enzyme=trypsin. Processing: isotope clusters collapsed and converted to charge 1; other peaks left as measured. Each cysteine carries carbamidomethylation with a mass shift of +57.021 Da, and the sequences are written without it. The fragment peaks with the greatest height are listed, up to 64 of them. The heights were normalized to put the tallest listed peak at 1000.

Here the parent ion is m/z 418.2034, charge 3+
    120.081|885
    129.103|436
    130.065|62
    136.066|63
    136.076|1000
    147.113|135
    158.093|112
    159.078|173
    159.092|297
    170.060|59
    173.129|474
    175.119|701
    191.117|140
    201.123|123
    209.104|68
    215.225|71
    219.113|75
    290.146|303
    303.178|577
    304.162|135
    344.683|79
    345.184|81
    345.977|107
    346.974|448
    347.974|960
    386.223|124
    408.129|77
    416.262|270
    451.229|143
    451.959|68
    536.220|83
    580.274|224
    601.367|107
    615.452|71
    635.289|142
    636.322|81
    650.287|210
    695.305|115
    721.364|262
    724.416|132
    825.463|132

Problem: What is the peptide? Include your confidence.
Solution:
  KWDKDEFER, probability 99%

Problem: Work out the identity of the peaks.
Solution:
imm F 120.081
b(2)²⁺ 158.093
imm W 159.092
y(1) 175.119
y(2) 304.162
y(3) 451.229
y(4) 580.274
y(5) 695.305

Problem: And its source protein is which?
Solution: Zinc finger matrin-type protein 2 (LOC126911931, A0A9R0F1V8, Spodoptera frugiperda), residues 11 to 19 (not unique: other genes encoding it, 1).

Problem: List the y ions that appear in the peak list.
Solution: y1, y2, y3, y4 and y5.

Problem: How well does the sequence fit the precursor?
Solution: Theory gives m/z 418.2034; the error is then 0.0 ppm.

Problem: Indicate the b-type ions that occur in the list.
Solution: b2.